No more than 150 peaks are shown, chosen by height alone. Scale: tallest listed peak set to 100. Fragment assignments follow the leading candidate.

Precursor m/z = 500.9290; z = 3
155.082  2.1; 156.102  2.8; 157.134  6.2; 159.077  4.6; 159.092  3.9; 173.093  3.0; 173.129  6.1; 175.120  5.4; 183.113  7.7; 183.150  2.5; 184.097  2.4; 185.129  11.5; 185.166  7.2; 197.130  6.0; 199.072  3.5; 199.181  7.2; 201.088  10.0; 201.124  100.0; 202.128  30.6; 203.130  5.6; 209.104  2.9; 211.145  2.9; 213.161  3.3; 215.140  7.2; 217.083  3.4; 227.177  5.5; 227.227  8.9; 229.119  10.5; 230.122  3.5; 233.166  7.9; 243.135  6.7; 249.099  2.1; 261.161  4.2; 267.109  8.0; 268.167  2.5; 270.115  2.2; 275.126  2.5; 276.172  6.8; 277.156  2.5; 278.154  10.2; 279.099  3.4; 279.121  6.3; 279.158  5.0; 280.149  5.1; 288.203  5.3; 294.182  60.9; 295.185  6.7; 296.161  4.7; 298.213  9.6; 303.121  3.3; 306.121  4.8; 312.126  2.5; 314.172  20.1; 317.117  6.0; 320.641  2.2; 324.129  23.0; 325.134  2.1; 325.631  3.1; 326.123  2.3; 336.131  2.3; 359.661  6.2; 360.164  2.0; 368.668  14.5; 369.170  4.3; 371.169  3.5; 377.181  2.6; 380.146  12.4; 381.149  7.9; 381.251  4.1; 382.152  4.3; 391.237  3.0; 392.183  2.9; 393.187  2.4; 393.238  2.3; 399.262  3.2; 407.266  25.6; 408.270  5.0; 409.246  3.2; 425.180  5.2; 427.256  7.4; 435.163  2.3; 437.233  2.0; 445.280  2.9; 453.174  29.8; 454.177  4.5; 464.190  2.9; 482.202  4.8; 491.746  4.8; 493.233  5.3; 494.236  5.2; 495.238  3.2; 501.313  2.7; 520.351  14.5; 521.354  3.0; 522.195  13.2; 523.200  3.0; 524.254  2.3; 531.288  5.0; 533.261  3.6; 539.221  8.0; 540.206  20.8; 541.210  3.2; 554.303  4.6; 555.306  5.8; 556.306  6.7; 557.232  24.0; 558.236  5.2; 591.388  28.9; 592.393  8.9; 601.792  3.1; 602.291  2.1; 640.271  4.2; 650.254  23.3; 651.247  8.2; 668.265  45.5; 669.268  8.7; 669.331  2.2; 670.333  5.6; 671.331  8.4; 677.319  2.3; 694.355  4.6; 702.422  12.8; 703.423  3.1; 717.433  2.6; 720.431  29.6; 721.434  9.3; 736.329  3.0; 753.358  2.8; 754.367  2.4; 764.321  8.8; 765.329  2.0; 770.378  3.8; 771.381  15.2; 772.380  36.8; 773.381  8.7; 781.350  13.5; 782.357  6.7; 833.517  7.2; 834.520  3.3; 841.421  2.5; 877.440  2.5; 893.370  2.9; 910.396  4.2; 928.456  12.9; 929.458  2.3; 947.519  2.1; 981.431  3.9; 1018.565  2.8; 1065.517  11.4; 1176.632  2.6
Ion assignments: 294.182 -> y2, 407.266 -> y3, 520.351 -> y4, 591.388 -> y5, 720.431 -> y6, 833.517 -> y7, 324.129 -> b3, 453.174 -> b4, 540.206 -> b5, 668.265 -> b6, 781.350 -> b7, 910.396 -> b8, 981.431 -> b9, 276.172 -> y2-H2O, 277.156 -> y2-NH3, 702.422 -> y6-H2O, 306.121 -> b3-H2O, 435.163 -> b4-H2O, 522.195 -> b5-H2O, 650.254 -> b6-H2O, 325.631 -> b6-H2O++, 326.123 -> b6-NH3++, 764.321 -> b7-NH3, 893.370 -> b8-NH3, 669.331 -> b12-NH3++, 159.077 -> a2, 425.180 -> a4, 640.271 -> a6, 753.358 -> a7, 296.161 -> internal LEA-H2O, 298.213 -> internal ALI, 314.172 -> internal LEA, 427.256 -> internal LEAL, 445.280 -> internal ALIF, 482.202 -> internal HESQ, 295.185 -> y2 13C, 325.134 -> b3 13C, 408.270 -> y3 13C, 454.177 -> b4 13C, 521.354 -> y4 13C, 523.200 -> b5-H2O 13C, 541.210 -> b5 13C, 592.393 -> y5 13C, 669.268 -> b6 13C, 703.423 -> y6-H2O 13C, 721.434 -> y6 13C, 754.367 -> a7 13C, 765.329 -> b7-NH3 13C, 782.357 -> b7 13C, 834.520 -> y7 13C
First choice: DAHESQLEALIFK - 99%
PTMs: none
Calculated mass: 1499.7620 Da
Precursor error: +2.1 ppm
Intensity explained: 44%
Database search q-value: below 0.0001
Species: Danio rerio
Stretches of unproven order: D1-H3, F12-K13

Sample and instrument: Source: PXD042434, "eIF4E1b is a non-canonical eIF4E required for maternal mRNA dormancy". Source species: Danio rerio. Proteins were subjected to digestion with trypsin. Ion dissociation was performed by HCD.